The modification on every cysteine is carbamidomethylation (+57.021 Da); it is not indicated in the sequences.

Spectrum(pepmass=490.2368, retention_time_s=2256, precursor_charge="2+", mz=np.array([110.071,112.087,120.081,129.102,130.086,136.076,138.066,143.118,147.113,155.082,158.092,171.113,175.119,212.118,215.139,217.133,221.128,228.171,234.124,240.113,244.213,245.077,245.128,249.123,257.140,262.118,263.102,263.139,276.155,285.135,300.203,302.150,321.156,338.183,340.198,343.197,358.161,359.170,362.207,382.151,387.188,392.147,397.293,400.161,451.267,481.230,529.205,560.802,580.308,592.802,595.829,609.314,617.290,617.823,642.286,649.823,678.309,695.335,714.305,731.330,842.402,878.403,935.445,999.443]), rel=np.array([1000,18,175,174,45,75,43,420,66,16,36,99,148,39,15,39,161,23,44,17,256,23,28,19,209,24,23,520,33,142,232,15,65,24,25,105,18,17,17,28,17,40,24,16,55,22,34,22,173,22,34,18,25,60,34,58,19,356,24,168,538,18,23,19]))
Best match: HFDEIYR
Assignment confidence: 99%
Molecular formula: C45H62N12O13
Monoisotopic mass: 978.4559 Da
Precursor mass error: +3.2 ppm
Share of listed intensity explained: 52%
Backbone bonds with an ion: 6 of 6
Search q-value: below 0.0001
Species: Entamoeba histolytica
Precursor neutral mass: 978.459 Da
Order not shown by the fragments: none
Peak labels: 110.071: immonium H | 842.402: y6+ | 695.335: y5+ | 257.140: a2+ | 120.081: immonium F | 580.308: y4+ | 175.119: y1+ | 285.135: b2+ | 136.076: immonium Y | 321.156: y2-NH3+ | 451.267: y3+ | 392.147: int(FDE) | 158.092: y1-NH3+ | 642.286: b5+ | 529.205: b4+ | 382.151: b3-H2O+ | 338.183: y2+ | 245.077: int(DE) | 263.102: int(FD) | 481.230: parent-H2O++ | 678.309: y5-NH3+ | 358.161: int(DEI) | 112.087: immonium R-NH3 | 400.161: b3+

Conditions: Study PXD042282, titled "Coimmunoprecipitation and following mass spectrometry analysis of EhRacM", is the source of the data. The sample under study is from Entamoeba histolytica HM-1:IMSS. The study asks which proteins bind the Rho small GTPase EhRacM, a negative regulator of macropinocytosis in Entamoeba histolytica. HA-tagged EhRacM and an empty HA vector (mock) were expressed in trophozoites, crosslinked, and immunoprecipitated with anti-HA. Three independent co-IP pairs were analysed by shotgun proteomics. Sample details: strain: HM-1:IMSS; material: trophozoites; genotype: empty vector (pEhEx-HA mock); treatment: DSP crosslinking; medium: BIS medium; extract: anti-HA co-immunoprecipitation eluate. Digestion: trypsin. The instrument in this experiment was Orbitrap Fusion Lumos.